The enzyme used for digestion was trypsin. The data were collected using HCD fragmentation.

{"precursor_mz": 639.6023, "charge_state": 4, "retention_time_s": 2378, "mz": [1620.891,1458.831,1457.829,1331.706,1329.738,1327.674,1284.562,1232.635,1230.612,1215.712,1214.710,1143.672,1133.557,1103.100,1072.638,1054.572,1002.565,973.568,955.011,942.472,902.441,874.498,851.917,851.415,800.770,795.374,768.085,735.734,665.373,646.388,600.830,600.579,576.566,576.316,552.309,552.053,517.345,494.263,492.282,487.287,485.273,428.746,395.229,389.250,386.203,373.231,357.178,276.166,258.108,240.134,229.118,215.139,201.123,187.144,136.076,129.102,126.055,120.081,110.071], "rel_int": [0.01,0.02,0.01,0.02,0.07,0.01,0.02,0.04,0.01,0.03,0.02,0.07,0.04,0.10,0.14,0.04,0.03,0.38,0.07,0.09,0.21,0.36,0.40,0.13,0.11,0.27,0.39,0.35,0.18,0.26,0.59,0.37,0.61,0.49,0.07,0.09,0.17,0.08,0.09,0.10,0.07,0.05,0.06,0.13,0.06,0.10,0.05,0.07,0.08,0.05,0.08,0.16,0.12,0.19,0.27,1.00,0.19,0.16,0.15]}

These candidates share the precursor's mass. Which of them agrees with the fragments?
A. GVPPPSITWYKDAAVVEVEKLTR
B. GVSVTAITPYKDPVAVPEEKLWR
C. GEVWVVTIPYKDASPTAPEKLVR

Candidate A. Tally of matched b and y ions: 19 for A, 1 for B and 0 for C.

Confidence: high
Interpreted peaks:
- 129.102: a2
- 136.076: imm Y
- 187.144: int. IT-CO
- 201.123: int. SI
- 215.139: int. IT
- 229.118: int. VE
- 258.108: int. DAA
- 276.166: y2
- 357.178: int. DAAV
- 373.231: y6++
- 386.203: int. KDAA
- 389.250: y3
- 395.229: int. PPSI
- 428.746: y7-H2O++
- 487.287: y8++
- 492.282: int. PPPSI
- 517.345: y4
- 576.316: y20++++
- 576.566: y20++++ isotope
- 600.579: y21++++
- 600.830: y21++++ isotope
- 646.388: y5
- 665.373: y12++
- 735.734: y19+++
- 768.085: y20+++
- 874.498: y7
- 973.568: y8
- 1054.572: y18++
- 1072.638: y9
- 1103.100: y19++
- 1143.672: y10
- 1214.710: y11
- 1215.712: y11 isotope
- 1329.738: y12
- 1457.829: y13
- 1458.831: y13 isotope
- 1620.891: y14